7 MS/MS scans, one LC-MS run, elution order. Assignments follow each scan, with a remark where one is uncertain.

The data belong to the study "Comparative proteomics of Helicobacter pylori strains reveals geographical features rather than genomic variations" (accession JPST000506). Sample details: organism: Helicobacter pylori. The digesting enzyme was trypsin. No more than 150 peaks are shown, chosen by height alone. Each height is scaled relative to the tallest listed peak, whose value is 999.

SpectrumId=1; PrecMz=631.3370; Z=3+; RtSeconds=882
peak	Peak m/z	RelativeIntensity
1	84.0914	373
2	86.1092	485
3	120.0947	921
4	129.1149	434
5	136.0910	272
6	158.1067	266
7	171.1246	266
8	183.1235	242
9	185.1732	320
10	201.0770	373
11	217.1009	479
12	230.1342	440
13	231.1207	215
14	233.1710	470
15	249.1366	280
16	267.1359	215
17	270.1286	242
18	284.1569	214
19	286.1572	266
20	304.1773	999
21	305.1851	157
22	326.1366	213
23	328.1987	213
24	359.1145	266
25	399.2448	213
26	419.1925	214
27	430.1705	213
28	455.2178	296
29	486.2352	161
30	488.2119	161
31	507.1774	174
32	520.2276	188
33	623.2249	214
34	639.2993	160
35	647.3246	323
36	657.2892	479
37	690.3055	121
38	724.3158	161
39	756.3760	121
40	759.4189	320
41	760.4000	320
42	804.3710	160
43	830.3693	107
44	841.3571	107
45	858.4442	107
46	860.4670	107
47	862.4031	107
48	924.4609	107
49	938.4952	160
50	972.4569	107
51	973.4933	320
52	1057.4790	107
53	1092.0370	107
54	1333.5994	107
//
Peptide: unknown

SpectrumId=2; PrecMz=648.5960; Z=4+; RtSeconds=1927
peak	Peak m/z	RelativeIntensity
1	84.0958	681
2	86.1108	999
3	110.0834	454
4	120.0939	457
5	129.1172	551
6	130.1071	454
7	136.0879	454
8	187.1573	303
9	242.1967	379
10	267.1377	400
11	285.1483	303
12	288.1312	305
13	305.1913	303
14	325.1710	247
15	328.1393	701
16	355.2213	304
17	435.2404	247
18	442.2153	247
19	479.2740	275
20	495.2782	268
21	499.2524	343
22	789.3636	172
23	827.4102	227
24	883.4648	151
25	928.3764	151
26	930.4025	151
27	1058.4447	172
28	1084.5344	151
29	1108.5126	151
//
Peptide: no confident match

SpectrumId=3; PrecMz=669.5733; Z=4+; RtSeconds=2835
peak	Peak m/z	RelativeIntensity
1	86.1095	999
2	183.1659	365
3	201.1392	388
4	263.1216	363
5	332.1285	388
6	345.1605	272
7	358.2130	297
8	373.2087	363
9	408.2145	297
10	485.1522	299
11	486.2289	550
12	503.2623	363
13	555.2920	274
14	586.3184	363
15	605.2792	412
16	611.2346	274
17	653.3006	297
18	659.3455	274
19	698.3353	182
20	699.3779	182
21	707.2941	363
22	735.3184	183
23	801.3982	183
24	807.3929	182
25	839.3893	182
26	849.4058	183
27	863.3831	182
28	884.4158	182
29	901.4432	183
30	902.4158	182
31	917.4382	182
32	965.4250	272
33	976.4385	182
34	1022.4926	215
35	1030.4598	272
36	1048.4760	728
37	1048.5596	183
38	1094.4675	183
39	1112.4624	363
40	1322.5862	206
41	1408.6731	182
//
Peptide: no confident match

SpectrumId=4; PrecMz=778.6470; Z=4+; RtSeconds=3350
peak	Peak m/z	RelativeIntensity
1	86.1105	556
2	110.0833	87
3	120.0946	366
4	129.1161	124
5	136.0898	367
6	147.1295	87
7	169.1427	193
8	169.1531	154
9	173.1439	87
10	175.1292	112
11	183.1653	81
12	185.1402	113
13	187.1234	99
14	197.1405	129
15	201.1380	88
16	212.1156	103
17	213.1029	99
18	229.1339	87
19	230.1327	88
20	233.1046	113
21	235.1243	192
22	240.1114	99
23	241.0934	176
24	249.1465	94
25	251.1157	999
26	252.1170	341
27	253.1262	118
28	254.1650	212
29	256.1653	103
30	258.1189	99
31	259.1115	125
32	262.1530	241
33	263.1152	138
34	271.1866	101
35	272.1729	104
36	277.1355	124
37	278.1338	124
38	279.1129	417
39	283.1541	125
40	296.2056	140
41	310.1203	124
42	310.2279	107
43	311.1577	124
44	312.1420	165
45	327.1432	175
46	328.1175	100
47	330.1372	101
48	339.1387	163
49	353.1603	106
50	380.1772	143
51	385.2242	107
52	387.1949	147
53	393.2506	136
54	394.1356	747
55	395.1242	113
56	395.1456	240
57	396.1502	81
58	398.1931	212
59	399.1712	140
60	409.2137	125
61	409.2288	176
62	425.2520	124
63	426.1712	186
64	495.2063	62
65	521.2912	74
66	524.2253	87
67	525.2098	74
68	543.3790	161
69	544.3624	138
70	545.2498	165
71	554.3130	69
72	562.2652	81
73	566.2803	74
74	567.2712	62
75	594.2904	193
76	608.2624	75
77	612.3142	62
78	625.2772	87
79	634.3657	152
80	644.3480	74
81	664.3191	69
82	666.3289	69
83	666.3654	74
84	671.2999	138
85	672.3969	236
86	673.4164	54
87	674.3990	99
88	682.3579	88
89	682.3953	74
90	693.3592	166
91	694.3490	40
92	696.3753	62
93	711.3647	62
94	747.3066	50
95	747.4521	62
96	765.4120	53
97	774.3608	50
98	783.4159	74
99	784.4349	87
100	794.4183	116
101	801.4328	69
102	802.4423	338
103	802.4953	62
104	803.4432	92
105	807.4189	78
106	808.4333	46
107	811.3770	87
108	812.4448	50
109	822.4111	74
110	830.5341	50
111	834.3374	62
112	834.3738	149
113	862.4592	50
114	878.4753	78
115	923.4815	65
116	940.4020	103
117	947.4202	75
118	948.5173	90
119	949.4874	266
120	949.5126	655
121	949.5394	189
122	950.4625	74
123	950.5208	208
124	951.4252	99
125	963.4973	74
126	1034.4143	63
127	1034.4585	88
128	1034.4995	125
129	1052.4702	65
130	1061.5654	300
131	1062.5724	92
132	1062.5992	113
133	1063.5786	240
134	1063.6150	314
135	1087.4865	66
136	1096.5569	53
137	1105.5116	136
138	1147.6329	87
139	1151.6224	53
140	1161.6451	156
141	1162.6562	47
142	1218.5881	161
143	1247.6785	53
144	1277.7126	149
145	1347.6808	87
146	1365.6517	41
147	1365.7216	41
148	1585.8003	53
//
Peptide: none found

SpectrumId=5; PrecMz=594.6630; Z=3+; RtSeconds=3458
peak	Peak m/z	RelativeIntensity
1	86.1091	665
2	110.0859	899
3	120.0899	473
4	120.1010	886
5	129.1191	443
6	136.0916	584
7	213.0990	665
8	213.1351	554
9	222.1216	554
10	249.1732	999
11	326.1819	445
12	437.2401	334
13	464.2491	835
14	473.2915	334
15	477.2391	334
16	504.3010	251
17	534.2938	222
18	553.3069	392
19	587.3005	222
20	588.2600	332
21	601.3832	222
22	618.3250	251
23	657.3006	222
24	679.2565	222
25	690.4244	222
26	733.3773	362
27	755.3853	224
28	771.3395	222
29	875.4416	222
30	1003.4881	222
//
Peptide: none found

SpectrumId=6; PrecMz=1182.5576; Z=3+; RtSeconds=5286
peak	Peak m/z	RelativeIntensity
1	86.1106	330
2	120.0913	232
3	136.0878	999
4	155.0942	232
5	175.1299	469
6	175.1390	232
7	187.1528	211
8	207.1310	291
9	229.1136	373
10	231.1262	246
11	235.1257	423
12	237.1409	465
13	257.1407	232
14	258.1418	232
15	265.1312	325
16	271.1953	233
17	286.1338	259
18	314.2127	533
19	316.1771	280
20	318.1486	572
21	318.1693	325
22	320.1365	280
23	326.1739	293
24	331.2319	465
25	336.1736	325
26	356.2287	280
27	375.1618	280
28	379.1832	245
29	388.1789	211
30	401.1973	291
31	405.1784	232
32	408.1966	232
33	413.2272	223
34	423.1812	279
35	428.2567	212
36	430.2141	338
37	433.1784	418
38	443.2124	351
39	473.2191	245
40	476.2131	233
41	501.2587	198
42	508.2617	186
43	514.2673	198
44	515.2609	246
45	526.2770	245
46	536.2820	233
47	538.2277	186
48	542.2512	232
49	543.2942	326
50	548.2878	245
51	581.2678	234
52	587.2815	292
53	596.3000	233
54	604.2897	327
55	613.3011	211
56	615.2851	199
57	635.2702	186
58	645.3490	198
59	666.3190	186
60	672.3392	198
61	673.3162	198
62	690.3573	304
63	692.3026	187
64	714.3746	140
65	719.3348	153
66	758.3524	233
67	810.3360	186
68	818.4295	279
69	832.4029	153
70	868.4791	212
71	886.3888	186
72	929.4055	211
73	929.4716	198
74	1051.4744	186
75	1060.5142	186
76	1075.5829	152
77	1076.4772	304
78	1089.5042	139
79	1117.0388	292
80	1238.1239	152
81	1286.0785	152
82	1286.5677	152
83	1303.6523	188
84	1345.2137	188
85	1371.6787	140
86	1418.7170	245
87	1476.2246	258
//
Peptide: ATYATSDFTLLELNNAANPAFNLFWAGWDRR [high]
Calculated monoisotopic mass: 3544.7164 Da; Share of listed intensity explained: 19%
What each peak is: 331.2319: y2 +RR; 818.4295: y13²⁺; 1060.5142: y18²⁺; 1117.0388: y19²⁺ +L; 1238.1239: y21²⁺ +LE; 1345.2137: y23²⁺ +TL; 1418.7170: y24²⁺ +F; 1476.2246: y25²⁺ +D; 615.2851: y4-NH3; 672.3392: y5-NH3; 336.1736: y5-H2O²⁺; 929.4055: y7-NH3; 1076.4772: y8-NH3; 1303.6523: y10-NH3; 1051.4744: y18-H2O²⁺; 318.1486: b3-H2O; 692.3026: b7-H2O

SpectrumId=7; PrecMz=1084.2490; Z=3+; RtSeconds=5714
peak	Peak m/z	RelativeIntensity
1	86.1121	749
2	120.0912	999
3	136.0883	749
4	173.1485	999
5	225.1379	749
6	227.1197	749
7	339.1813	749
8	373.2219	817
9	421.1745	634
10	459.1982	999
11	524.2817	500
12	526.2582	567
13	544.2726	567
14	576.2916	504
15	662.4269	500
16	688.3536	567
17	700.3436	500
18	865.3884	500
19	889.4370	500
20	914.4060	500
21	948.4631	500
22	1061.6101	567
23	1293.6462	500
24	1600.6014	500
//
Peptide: unidentified